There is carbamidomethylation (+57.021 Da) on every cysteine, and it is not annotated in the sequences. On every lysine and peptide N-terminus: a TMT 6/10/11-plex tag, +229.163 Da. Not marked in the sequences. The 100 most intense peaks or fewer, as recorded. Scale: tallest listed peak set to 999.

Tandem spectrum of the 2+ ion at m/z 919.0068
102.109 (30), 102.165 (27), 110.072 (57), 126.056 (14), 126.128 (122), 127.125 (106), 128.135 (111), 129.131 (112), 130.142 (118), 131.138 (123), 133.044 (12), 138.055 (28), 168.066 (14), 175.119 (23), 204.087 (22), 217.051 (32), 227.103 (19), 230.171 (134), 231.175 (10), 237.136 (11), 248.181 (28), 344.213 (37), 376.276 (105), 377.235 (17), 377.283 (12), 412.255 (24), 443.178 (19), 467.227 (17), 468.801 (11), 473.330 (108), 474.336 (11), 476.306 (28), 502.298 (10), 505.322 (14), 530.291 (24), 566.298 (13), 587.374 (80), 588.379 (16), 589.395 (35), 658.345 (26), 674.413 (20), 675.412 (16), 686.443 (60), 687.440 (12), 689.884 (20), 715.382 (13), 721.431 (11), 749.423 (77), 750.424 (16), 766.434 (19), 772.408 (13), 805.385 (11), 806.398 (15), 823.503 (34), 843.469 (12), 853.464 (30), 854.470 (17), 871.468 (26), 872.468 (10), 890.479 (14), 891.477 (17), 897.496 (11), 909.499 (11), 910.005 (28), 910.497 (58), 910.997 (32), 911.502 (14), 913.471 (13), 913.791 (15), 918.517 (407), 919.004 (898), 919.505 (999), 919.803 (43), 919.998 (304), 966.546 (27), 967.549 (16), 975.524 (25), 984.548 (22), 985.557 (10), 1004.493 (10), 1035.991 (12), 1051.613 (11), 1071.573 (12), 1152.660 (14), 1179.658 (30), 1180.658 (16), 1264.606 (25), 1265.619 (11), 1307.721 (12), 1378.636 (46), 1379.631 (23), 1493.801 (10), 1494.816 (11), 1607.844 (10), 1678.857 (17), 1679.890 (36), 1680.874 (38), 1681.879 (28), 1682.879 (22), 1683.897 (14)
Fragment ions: y1 at 376.276, y2 at 505.322, y5 at 766.434, y6 at 853.464, y7 at 966.546, y10 at 1179.658, y11 at 1307.721, y12 at 1493.801, b1 at 344.213, b2 at 530.291, b3 at 658.345, b4 at 715.382, b5 at 772.408, b6 at 871.468, b7 at 984.548, b8 at 1071.573, a2 at 502.298, a6 at 843.469, p-H2O++ at 910.005, p-NH3++ at 910.497, p++ at 919.004, tag ion at 230.171, reporter ion at 126.128, reporter ion at 127.125, reporter ion at 128.135, reporter ion at 129.131, reporter ion at 130.142, reporter ion at 131.138, tag ion 13C at 231.175, y1 13C at 377.283, y6 13C at 854.470, b6 13C at 872.468, p-NH3++ 13C at 910.997, p-NH3++ 13C2 at 911.502, p++ 13C at 919.505, y7 13C at 967.549, b7 13C at 985.557, y10 13C at 1180.658, y12 13C at 1494.816
Leading candidate: NWQGGVLSGGFEK
Match probability: 99%
Elemental formula: C78[13C]8H131N19[15N]2O23; Monoisotopic mass: 1835.9936 Da; Precursor mass error: +3.0 ppm; Explained intensity: 61%; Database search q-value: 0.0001; Protein: Pyruvate dehydrogenase phosphatase regulatory subunit, mitochondrial (Pdpr, A0A8I5ZQQ3); Position in protein: 344-356; Observed mass: 1835.999 Da; Order taken from the database: G9-F11
Likely also present: FVLCPECENPETDLHVNPK, charge 3, m/z 919.47; its peaks: y2 at 473.330, b2 at 476.306, y3 at 587.374, b3 at 589.395, y4 at 686.443, b4 at 749.423, y5 at 823.503, b6 at 975.524, y7 at 1051.613, y8 at 1152.660, b9 at 1378.636

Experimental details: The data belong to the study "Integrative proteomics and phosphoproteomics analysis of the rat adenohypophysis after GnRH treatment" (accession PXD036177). Sample organism: Rattus norvegicus. Protease: trypsin. The mass spectrometer used was Q Exactive HF, with HCD as the fragmentation method.